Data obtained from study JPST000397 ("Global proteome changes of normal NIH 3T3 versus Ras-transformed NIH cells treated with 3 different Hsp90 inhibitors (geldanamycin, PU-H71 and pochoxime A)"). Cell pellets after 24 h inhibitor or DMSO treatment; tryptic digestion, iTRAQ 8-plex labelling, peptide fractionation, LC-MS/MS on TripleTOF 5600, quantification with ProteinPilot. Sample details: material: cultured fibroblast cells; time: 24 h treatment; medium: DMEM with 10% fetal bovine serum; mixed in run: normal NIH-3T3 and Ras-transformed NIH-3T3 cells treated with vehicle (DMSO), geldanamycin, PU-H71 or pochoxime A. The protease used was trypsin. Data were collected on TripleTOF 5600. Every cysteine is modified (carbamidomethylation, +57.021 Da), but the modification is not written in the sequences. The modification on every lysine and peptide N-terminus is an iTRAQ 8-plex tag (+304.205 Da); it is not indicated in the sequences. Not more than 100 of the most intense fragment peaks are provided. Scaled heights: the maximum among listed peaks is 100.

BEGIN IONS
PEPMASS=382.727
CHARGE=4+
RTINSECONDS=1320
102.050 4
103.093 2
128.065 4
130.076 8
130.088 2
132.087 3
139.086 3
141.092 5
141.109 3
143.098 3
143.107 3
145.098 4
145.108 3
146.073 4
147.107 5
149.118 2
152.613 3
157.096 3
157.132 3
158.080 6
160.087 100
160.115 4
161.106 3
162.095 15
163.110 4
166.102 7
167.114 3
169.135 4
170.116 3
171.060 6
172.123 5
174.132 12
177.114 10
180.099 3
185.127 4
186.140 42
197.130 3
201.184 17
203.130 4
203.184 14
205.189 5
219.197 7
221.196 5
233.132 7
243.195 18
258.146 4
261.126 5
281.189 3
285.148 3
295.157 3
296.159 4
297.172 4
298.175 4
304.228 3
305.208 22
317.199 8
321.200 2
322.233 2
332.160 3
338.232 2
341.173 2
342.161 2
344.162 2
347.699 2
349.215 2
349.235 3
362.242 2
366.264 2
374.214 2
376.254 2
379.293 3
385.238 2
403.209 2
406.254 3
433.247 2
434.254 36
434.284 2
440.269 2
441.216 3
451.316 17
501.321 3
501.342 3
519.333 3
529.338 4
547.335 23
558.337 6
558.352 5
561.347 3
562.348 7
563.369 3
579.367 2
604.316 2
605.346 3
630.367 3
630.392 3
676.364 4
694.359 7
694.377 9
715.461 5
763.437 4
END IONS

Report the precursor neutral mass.
1526.879 Da, where the mass equals 4 times (m/z − 1.00728).

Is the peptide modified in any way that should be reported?
Yes. Modification list: oxidation on M3.

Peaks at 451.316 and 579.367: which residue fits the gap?
The difference is 128.051, which corresponds to glutamine (Q), residue mass 128.059.

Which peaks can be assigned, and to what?
y3-NH3(2+): 317.20
a1: 406.25
b1: 434.25
y1-NH3: 434.28
y1: 451.32
b2-H2O: 529.34
b2: 547.34
y2-NH3: 562.35
y2: 579.37
b3-H2O: 676.36
b3: 694.38

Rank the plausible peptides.
* EIM(ox)IAAQK (confident, 98%)

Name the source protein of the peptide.
Cytochrome c oxidase subunit 5B, mitochondrial (Cox5b, P19536), residues 49 to 56 (not unique: other genes encoding it, 1).

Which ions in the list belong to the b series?
b1, b2 and b3.

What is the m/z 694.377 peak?
m/z 694.377 is labelled b3, which refers to the first 3 residues (EIM), charge 1+.